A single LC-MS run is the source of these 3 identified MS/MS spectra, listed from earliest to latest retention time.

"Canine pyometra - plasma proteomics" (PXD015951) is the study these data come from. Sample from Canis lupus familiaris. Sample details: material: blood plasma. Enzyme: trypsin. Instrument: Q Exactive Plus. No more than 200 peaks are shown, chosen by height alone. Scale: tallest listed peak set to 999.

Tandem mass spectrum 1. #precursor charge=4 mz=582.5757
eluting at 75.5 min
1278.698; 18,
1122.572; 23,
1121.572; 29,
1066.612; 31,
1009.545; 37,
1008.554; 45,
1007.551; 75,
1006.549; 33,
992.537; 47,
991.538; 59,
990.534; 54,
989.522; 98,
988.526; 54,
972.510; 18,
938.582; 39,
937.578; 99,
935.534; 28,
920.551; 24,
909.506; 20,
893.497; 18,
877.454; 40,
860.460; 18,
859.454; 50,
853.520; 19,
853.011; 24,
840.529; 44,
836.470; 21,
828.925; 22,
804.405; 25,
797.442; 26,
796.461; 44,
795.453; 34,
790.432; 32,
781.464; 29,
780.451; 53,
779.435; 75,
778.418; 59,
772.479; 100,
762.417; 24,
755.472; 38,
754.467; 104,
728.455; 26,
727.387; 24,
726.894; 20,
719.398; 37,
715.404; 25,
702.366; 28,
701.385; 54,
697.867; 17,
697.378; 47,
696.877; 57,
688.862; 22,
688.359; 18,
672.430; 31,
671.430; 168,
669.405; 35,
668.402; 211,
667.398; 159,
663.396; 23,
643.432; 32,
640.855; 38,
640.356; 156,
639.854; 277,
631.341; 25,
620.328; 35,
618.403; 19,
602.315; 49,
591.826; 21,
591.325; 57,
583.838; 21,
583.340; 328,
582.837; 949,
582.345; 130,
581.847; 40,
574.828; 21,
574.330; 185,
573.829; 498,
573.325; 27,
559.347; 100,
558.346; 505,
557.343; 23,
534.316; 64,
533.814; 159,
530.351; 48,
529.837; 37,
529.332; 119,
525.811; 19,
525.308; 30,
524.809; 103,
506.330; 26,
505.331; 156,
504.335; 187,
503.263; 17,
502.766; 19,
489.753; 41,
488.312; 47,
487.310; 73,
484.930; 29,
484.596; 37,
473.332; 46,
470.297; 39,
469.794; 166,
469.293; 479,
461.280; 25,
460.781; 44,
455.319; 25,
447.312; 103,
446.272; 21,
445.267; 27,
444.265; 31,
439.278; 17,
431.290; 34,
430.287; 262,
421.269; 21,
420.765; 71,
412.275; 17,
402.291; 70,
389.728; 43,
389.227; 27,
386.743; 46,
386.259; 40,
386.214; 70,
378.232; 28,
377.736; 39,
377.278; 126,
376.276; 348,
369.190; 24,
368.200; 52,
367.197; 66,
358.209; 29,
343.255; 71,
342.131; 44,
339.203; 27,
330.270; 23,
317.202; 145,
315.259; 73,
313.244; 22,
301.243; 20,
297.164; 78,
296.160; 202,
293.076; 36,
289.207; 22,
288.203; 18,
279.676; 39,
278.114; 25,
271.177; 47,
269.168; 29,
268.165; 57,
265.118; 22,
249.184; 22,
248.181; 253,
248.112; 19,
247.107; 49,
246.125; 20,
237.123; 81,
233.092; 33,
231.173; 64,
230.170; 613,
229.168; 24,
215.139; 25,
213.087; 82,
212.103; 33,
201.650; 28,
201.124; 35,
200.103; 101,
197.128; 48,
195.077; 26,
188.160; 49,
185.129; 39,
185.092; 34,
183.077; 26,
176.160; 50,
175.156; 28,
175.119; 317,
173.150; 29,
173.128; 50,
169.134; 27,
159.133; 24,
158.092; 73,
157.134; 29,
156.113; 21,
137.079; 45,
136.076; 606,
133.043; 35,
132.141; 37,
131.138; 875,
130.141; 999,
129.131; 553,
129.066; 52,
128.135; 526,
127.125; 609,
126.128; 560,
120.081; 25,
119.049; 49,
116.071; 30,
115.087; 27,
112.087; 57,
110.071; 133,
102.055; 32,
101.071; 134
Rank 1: (+229.16)-SIQITYNPDEPPK(+229.16)PNR (firm, 99%)
Molecular formula: C98[13C]8H169N25[15N]2O31
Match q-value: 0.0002
Labelled peaks: 101.071 = Imm-Q, 102.055 = Imm-E, 112.087 = Imm-R-NH3, 126.128 = reporter ion, 127.125 = reporter ion, 128.135 = reporter ion, 129.131 = reporter ion, 130.141 = reporter ion, 131.138 = reporter ion, 132.141 = reporter ion 13C, 136.076 = Imm-Y, 137.079 = Imm-Y 13C, 158.092 = y1-NH3+, 175.119 = y1+, 230.170 = whole tag, 231.173 = whole tag 13C, 289.207 = a1+, 317.202 = b1+, 342.131 = internal PDE, 369.190 = y3-NH3+, 386.214 = y3+, 402.291 = a2+, 412.275 = b2-H2O+, 420.765 = y5++, 421.269 = y5++ 13C, 430.287 = b2+, 431.290 = b2+ 13C, 460.781 = y6-NH3++, 461.280 = y6-NH3++ 13C, 469.293 = y6++, 469.794 = y6++ 13C, 470.297 = y6++ 13C2, 524.809 = y7-H2O++, 525.308 = y7-H2O++ 13C, 525.811 = y7-H2O++ 13C2, 530.351 = a3+, 533.814 = y7++, 534.316 = y7++ 13C, 558.346 = b3+, 559.347 = b3+ 13C, 591.325 = y8++, 591.826 = y8++ 13C, 631.341 = y9-NH3++, 639.854 = y9++, 640.356 = y9++ 13C, 640.855 = y9++ 13C2, 643.432 = a4+, 671.430 = b4+, 672.430 = b4+ 13C, 688.359 = y10-NH3++, 688.862 = y10-NH3++ 13C, 696.877 = y10++, 697.378 = y10++ 13C, 754.467 = b5-H2O+, 755.472 = b5-H2O+ 13C, 772.479 = b5+, 828.925 = y12++, 840.529 = y5+, 893.497 = internal PDEPPK(+229.16), 920.551 = y6-NH3+, 935.534 = b6+, 937.578 = y6+, 938.582 = y6+ 13C, 1066.612 = y7+, 1278.698 = y9+

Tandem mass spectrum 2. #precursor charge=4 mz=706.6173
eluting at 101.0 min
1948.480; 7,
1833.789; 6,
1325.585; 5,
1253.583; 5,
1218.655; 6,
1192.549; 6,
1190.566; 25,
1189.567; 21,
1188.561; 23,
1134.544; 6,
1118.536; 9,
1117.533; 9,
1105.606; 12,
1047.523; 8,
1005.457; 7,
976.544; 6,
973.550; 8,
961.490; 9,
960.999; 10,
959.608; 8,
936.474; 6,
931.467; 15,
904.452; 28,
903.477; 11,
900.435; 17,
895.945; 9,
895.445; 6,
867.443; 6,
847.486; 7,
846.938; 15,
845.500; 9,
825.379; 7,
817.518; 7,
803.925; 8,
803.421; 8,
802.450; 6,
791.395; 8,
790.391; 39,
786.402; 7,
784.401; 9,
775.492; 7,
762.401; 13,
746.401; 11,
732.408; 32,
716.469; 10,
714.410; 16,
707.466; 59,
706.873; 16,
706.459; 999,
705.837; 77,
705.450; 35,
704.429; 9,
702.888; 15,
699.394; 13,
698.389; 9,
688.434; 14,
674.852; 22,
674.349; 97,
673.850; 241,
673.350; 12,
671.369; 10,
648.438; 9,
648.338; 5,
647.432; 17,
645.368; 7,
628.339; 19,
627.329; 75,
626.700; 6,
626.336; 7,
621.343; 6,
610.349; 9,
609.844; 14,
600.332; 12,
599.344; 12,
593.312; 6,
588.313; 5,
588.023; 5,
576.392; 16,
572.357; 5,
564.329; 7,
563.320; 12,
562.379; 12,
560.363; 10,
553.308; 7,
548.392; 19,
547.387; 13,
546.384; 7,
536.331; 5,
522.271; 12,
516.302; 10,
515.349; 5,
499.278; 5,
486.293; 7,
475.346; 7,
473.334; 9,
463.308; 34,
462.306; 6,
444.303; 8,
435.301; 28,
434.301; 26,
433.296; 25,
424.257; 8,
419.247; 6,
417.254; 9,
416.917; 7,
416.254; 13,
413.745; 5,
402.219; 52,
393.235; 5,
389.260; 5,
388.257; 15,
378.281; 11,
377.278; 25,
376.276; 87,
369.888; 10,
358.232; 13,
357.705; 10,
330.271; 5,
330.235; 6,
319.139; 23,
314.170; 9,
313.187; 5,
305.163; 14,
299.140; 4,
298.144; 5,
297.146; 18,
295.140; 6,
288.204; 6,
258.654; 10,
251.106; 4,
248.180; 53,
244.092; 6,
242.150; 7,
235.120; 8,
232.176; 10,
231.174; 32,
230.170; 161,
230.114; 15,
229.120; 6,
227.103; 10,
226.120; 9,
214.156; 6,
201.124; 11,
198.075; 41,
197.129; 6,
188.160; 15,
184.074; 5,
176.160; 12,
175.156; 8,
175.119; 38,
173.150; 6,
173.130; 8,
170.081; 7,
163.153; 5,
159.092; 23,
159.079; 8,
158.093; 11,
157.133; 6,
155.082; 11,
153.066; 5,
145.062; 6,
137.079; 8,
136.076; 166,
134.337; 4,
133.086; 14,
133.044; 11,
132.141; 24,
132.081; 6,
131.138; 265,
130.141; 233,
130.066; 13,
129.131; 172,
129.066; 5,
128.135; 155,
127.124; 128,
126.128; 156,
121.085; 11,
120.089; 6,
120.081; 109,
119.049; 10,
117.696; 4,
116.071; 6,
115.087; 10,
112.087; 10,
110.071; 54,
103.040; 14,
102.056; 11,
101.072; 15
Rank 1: (+229.16)-GDPQYLLDSNSWIEEMPSK(+229.16)R (firm, 99%)
Molecular formula: C119[13C]8H197N29[15N]2O39S
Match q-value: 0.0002
Labelled peaks: 101.072 = Imm-Q, 102.056 = Imm-E, 112.087 = Imm-R-NH3, 126.128 = reporter ion, 127.124 = reporter ion, 128.135 = reporter ion, 129.131 = reporter ion, 130.141 = reporter ion, 131.138 = reporter ion, 132.141 = reporter ion 13C, 136.076 = Imm-Y, 137.079 = Imm-Y 13C, 158.093 = y1-NH3+, 159.092 = Imm-W, 175.119 = y1+, 230.170 = whole tag, 231.174 = whole tag 13C, 232.176 = whole tag 13C2, 402.219 = b2+, 424.257 = y5++, 499.278 = b3+, 515.349 = y2-NH3+, 553.308 = y7++, 609.844 = y8++, 610.349 = y8++ 13C, 627.329 = b4+, 702.888 = y9++, 716.469 = y4+, 746.401 = y10++, 762.401 = a5+, 790.391 = b5+, 791.395 = b5+ 13C, 803.421 = y11++, 803.925 = y11++ 13C, 846.938 = y12++, 847.486 = y5+, 895.445 = y13-H2O++, 895.945 = y13-NH3++, 903.477 = b6+, 904.452 = y13++, 960.999 = y14++, 976.544 = y6+, 1105.606 = y7+, 1218.655 = y8+

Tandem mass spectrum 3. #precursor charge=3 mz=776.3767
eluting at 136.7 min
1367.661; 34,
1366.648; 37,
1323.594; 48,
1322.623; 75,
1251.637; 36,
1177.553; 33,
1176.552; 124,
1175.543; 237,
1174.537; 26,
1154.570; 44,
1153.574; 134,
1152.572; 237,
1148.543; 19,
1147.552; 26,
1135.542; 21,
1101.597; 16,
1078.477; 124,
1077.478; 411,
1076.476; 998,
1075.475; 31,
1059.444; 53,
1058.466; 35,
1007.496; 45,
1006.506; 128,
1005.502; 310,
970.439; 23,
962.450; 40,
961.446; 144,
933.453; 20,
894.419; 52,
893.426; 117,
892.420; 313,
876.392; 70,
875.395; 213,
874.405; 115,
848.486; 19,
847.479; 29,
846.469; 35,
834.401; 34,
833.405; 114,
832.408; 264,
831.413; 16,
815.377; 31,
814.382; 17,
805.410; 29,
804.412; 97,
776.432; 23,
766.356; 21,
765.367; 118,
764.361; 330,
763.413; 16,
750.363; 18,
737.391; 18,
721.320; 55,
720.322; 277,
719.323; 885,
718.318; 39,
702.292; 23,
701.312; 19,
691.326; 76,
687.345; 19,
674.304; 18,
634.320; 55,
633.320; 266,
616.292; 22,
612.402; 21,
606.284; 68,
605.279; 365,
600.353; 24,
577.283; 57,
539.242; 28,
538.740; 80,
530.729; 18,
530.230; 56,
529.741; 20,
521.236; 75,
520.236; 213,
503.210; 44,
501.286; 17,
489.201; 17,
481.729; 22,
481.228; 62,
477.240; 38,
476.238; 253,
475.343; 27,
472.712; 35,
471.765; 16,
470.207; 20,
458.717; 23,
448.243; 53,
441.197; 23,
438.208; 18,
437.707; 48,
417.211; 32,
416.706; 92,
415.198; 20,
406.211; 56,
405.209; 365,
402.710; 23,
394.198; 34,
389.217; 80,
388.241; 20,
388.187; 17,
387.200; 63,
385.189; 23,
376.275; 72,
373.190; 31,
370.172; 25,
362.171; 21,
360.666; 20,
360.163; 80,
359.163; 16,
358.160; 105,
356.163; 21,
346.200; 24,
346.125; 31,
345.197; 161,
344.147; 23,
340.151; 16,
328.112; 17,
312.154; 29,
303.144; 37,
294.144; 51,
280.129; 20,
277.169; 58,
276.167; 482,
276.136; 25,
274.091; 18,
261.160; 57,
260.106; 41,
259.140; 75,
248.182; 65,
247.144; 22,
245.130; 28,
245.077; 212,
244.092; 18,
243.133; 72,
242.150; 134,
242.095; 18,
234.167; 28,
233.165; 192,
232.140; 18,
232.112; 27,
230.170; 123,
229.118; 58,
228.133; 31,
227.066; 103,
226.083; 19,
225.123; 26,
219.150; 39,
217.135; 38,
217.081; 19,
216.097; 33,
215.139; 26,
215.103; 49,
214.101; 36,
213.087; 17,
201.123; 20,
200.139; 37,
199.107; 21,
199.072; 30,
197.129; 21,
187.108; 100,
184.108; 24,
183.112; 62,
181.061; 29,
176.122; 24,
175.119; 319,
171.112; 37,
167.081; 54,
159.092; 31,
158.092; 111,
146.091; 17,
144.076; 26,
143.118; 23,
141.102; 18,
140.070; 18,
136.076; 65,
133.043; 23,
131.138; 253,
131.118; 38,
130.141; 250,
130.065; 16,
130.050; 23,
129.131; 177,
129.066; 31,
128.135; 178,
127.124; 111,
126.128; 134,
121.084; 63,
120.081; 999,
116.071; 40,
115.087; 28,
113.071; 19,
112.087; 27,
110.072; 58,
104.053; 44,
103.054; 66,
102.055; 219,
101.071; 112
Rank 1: (+229.16)-DMENLEDVFIQMLDETR (firm, 99%)
Molecular formula: C96[13C]4H160N23[15N]O35S2
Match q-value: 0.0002
Labelled peaks: 101.071 = Imm-Q, 102.055 = Imm-E, 104.053 = Imm-M, 112.087 = Imm-R-NH3, 120.081 = Imm-F, 121.084 = Imm-F 13C, 126.128 = reporter ion, 127.124 = reporter ion, 128.135 = reporter ion, 129.131 = reporter ion, 130.141 = reporter ion, 131.138 = reporter ion, 158.092 = y1-NH3+, 175.119 = y1+, 176.122 = y1+ 13C, 187.108 = internal DV-CO, 200.139 = internal NL-CO, 201.123 = internal LD-CO, 215.103 = internal DV, 215.139 = internal LE-CO, 216.097 = internal EN-CO, 217.081 = internal ED-CO, 217.135 = internal ML-CO, 219.150 = internal VF-CO, 225.123 = internal LE-H2O, 226.083 = internal EN-H2O, 227.066 = internal ED-H2O, 228.133 = internal NL, 229.118 = internal LD, 230.170 = whole tag, 232.112 = internal QM-CO, 233.165 = internal FI-CO, 234.167 = internal FI-CO 13C, 242.150 = internal IQ, 243.133 = internal LE, 244.092 = internal EN, 245.077 = internal ED, 245.130 = internal ML, 247.144 = internal VF, 259.140 = y2-NH3+, 260.106 = internal QM, 261.160 = internal FI, 276.167 = y2+, 277.169 = y2+ 13C, 328.112 = internal DET-H2O, 340.151 = internal LED-H2O, 344.147 = internal EDV, 345.197 = b1+, 346.125 = internal DET, 346.200 = b1+ 13C, 358.160 = internal LED, 359.163 = internal LED 13C, 362.171 = internal DVF, 373.190 = internal IQM, 387.200 = y3-H2O+, 388.187 = y3-NH3+, 389.217 = internal FIQ, 405.209 = y3+, 406.211 = y3+ 13C, 437.707 = y7-H2O++, 438.208 = y7-H2O++ 13C, 448.243 = a2+, 476.238 = b2+, 477.240 = b2+ 13C, 489.201 = internal MLDE, 503.210 = y4-NH3+, 520.236 = y4+, 521.236 = y4+ 13C, 577.283 = a3+, 605.279 = b3+, 606.284 = b3+ 13C, 616.292 = y5-NH3+, 633.320 = y5+, 634.320 = y5+ 13C, 691.326 = a4+, 701.312 = b4-H2O+, 702.292 = b4-NH3+, 719.323 = b4+, 720.322 = b4+ 13C, 721.320 = b4+ 13C2, 764.361 = y6+, 765.367 = y6+ 13C, 804.412 = a5+, 805.410 = a5+ 13C, 815.377 = b5-NH3+, 832.408 = b5+, 833.405 = b5+ 13C, 874.405 = y7-H2O+, 875.395 = y7-NH3+, 876.392 = y7-NH3+ 13C, 892.420 = y7+, 893.426 = y7+ 13C, 933.453 = a6+, 961.446 = b6+, 962.450 = b6+ 13C, 1005.502 = y8+, 1006.506 = y8+ 13C, 1058.466 = b7-H2O+, 1059.444 = b7-NH3+, 1076.476 = b7+, 1077.478 = b7+ 13C, 1078.477 = b7+ 13C2, 1135.542 = y9-NH3+, 1147.552 = a8+, 1152.572 = y9+, 1153.574 = y9+ 13C, 1154.570 = y9+ 13C2, 1175.543 = b8+, 1176.552 = b8+ 13C, 1177.553 = b8+ 13C2, 1251.637 = y10+, 1322.623 = b9+